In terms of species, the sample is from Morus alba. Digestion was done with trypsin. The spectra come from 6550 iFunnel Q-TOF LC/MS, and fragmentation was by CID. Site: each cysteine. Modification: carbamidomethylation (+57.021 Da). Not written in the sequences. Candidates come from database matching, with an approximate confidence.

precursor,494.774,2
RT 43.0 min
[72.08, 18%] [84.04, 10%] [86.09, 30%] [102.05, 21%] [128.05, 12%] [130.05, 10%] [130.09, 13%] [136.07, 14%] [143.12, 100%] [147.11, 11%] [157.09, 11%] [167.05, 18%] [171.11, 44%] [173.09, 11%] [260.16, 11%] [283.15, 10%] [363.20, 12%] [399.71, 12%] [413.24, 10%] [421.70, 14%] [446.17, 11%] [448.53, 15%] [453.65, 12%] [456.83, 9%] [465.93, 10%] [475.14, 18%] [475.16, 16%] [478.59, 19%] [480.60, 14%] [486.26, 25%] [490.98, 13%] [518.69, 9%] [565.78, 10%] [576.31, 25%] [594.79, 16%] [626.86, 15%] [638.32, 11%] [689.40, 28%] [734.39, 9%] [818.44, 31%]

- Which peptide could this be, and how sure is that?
  GLEINVSTR (0.98)

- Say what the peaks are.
  363.20: y3+
576.31: y5+
689.40: y6+
818.44: y7+
171.11: b2+
413.24: b4+
143.12: a2+
486.26: prec-NH3++
72.08: V immonium
86.09: L/I immonium

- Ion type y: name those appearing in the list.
  y3, y5, y6 and y7.